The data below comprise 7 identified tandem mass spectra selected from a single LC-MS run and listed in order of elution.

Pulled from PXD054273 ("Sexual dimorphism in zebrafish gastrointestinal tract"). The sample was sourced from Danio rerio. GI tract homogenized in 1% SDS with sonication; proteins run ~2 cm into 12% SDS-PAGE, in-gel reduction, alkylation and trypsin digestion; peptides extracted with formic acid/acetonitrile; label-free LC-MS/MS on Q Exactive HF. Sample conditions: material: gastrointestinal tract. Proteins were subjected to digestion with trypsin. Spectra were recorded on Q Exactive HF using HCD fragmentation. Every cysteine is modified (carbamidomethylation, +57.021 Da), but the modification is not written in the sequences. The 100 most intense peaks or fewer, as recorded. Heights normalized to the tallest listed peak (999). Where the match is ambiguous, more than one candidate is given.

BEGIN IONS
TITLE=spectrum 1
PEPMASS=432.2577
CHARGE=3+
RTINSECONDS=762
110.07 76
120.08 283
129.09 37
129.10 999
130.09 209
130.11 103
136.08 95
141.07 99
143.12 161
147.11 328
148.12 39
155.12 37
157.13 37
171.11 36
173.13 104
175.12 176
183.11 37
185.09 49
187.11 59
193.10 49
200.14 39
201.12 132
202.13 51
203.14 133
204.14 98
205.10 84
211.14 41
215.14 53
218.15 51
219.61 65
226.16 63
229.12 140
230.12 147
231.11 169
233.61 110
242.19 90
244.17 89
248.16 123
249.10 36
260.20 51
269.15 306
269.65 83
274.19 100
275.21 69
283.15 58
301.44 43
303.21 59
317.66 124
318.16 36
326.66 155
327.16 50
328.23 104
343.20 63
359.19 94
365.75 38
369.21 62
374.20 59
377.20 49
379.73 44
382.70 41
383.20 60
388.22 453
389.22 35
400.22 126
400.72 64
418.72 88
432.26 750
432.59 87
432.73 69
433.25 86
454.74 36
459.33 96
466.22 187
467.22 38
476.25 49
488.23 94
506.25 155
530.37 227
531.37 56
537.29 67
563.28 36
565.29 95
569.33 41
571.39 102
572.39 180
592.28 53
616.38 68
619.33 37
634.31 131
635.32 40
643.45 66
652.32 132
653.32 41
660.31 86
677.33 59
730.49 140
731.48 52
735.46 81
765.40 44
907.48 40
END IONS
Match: DRHGVSLAALKK (high)
Order taken from the database: D1-H3
Peak identities: 110.07 immonium H | 129.10 y1-H2O | 130.09 y1-NH3 | 130.11 y1-H2O M+1 | 147.11 y1 | 148.12 y1 M+1 | 205.10 b3++ | 233.61 b4++ | 275.21 y2 | 283.15 b5++ | 317.66 b6-H2O++ | 318.16 b6-H2O++ M+1 | 326.66 b6++ | 327.16 b6++ M+1 | 365.75 y7++ | 374.20 b7-H2O++ | 383.20 b7++ | 418.72 b8++ | 432.26 parent+++ | 432.59 parent+++ M+1 | 459.33 y4 | 466.22 b4 | 467.22 b4 M+1 | 530.37 y5 | 537.29 a5 | 565.29 b5 | 634.31 b6-H2O | 635.32 b6-H2O M+1 | 643.45 y6 | 652.32 b6 | 653.32 b6 M+1 | 730.49 y7 | 765.40 b7 | 907.48 b9

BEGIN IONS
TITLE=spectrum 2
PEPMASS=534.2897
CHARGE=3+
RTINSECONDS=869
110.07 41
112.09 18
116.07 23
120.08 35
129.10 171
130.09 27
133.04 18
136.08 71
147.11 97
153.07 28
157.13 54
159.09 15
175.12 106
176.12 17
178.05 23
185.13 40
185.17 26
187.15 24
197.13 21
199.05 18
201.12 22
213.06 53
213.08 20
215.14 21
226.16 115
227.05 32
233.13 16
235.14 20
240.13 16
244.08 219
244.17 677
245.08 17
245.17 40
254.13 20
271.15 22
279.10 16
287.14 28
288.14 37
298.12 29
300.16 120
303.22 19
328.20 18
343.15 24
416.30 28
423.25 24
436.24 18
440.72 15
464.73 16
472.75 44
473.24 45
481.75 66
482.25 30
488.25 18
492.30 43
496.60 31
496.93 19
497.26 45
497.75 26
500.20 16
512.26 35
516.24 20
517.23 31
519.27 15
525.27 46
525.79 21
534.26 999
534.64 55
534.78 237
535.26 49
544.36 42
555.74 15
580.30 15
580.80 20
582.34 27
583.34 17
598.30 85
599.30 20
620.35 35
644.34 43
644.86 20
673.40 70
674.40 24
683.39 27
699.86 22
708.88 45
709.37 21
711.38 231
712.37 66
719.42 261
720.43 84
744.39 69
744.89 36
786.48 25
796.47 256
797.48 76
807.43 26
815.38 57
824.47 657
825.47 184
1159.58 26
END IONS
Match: LAEKDEEIEQIKR (fairly high)
Order taken from the database: D5-E7
Peak identities: 112.09 immonium R-NH3 | 157.13 a2 | 175.12 y1 | 176.12 y1 M+1 | 185.13 b2 | 303.22 y2 | 328.20 y5-H2O++ | 416.30 y3 | 464.73 b8++ | 496.60 y12+++ | 496.93 y12+++ M+1 | 544.36 y4 | 580.30 y9++ | 580.80 y9++ M+1 | 644.34 y10++ | 673.40 y5 | 674.40 y5 M+1 | 699.86 y11-H2O++ | 708.88 y11++ | 744.39 y12++ | 744.89 y12++ M+1 | 786.48 y6 | 815.38 b7

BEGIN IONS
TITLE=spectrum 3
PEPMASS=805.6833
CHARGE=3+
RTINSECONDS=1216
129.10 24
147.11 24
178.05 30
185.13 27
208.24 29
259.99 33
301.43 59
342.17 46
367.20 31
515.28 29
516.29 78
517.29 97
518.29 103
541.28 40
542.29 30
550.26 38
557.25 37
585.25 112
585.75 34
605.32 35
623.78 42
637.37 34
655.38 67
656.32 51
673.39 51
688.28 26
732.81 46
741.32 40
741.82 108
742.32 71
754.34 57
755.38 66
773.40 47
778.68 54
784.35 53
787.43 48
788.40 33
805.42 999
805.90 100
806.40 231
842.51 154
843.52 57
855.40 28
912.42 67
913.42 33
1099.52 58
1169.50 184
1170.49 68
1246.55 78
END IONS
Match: TGNFHVVTENM(+15.99)PCGTTGTTCSK (fairly high)
Order taken from the database: T1-H5, T8-N10, P12-C13, T16-S21
Peak identities: 129.10 y1-H2O | 147.11 y1 | 550.26 b10++ | 557.25 b5 | 585.25 y11++ | 585.75 y11++ M+1 | 623.78 b11++ | 656.32 b6 | 754.34 y7 | 755.38 b7 | 784.35 parent-CH4SO+++ | 855.40 y8 | 912.42 y9 | 913.42 y9 M+1 | 1099.52 b10 | 1169.50 y11 | 1246.55 b11

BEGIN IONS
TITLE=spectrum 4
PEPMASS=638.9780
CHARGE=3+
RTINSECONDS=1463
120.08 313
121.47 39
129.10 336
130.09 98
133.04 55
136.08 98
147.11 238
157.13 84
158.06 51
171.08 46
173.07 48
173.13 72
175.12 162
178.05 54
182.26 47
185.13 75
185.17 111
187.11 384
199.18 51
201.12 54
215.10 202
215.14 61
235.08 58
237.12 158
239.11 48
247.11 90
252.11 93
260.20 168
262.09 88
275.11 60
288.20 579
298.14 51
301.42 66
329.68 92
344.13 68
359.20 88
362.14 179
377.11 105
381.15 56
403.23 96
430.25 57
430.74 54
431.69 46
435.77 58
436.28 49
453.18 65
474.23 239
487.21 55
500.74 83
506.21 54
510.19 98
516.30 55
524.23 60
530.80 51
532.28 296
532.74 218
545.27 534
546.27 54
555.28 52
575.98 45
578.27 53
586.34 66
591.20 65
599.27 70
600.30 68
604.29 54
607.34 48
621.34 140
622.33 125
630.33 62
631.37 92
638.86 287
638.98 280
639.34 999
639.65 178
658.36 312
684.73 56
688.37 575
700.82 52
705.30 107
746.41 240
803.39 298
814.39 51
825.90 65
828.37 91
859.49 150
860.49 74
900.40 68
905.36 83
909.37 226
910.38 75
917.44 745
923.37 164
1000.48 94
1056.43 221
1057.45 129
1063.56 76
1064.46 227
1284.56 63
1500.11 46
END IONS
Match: TYDRDNSGFIDKNELK (high)
Order taken from the database: T1-Y2, D3-S7, K12-E14
Peak identities: 120.08 immonium F | 129.10 y1-H2O | 130.09 y1-NH3 | 136.08 immonium Y | 147.11 y1 | 237.12 a2 | 247.11 b2-H2O | 260.20 y2 | 362.14 b3-H2O | 430.25 y7++ | 487.21 internal DKNE | 631.37 y5 | 638.98 parent+++ | 746.41 y6 | 825.90 y14++ | 828.37 b14++ | 859.49 y7 | 860.49 y7 M+1 | 909.37 b8 | 910.38 b8 M+1 | 1056.43 b9 | 1063.56 y9 | 1284.56 b11

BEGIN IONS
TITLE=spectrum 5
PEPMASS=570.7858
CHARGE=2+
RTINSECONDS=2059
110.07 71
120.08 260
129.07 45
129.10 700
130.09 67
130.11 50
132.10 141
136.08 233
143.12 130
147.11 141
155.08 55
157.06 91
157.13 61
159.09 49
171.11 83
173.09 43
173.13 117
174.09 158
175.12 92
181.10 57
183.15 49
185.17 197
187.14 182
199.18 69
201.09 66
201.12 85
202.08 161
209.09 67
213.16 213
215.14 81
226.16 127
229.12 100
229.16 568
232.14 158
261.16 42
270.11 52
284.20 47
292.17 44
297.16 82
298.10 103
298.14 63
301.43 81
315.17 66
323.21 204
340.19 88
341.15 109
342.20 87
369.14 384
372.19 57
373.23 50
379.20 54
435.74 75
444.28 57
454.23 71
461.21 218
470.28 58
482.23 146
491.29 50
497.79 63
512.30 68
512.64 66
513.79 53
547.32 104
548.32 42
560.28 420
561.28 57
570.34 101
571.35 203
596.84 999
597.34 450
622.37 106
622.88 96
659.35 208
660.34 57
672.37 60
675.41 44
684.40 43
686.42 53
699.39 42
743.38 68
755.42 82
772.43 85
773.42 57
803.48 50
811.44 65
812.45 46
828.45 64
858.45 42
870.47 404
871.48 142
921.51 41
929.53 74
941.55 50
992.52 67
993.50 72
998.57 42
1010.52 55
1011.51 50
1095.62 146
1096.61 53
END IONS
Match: (-17.03)-QEGALVVGGDGR (high)
Order taken from the database: Q1-G3, G8-D10
Peak identities: 175.12 y1 | 232.14 y2 | 270.11 a3 | 298.10 b3 | 341.15 a4 | 369.14 b4 | 454.23 a5 | 461.21 y5 | 482.23 b5 | 560.28 y6 | 659.35 y7 | 772.43 y8

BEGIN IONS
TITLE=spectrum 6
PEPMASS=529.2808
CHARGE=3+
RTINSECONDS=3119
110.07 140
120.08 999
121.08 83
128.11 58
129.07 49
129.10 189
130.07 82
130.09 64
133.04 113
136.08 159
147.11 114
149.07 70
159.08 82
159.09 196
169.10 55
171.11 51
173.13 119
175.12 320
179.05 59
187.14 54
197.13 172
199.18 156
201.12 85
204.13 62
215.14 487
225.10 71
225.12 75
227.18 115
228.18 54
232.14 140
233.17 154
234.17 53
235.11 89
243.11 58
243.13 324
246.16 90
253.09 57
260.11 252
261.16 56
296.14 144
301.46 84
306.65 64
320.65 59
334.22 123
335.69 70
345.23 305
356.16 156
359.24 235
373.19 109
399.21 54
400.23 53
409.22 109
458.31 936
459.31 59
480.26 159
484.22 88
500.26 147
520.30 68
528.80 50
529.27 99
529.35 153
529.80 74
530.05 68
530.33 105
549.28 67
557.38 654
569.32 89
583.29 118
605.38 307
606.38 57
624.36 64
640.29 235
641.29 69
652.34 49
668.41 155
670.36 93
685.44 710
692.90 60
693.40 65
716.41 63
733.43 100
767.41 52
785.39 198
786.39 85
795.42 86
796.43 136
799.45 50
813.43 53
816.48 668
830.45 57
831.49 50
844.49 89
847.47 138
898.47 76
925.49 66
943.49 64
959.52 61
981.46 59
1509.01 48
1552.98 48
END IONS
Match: SHAIACVNQFIIGR (high)
Order taken from the database: S1-H2
Peak identities: 110.07 immonium H | 120.08 immonium F | 121.08 immonium F M+1 | 133.04 immonium C(cam) | 175.12 y1 | 225.10 b2 | 232.14 y2 | 296.14 b3 | 320.65 b6++ | 345.23 y3 | 409.22 b4 | 458.31 y4 | 459.31 y4 M+1 | 480.26 b5 | 605.38 y5 | 640.29 b6 | 641.29 b6 M+1 | 716.41 y6-NH3 | 733.43 y6 | 830.45 y7-NH3 | 847.47 y7 | 981.46 b9
Probably co-isolated: ELMQVVLAR (2+, m/z 529.81): 243.13 b2 | 246.16 y2 | 359.24 y3 | 557.38 y5 | 685.44 y6 | 816.48 y7

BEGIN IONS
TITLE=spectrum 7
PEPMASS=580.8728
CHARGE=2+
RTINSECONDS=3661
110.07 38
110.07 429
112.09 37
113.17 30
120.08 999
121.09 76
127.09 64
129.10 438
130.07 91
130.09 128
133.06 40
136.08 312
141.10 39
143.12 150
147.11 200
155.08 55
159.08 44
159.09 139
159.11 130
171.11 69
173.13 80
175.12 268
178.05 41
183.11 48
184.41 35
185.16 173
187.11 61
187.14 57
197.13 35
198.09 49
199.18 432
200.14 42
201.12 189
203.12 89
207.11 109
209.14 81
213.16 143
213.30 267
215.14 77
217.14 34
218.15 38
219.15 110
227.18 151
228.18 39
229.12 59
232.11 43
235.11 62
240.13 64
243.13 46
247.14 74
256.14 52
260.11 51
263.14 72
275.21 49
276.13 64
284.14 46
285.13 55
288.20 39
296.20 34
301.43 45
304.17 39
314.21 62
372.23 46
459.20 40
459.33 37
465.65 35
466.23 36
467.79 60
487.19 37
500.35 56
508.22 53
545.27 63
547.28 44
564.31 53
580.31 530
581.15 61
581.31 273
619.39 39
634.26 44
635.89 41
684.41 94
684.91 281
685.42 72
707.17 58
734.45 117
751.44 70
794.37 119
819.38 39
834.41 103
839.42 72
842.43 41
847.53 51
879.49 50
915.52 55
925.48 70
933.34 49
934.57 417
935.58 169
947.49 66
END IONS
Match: IISLFQALKK (high)
Order taken from the database: F5-Q6, A7-L8
Peak identities: 120.08 immonium F | 121.09 immonium F M+1 | 129.10 y1-H2O | 130.09 y1-NH3 | 147.11 y1 | 199.18 a2 | 227.18 b2 | 275.21 y2 | 296.20 b3-H2O | 314.21 b3 | 459.33 y4 | 467.79 y8++ | 684.41 b6-H2O | 685.42 b6-H2O M+1 | 734.45 y6 | 847.53 y7 | 934.57 y8 | 935.58 y8 M+1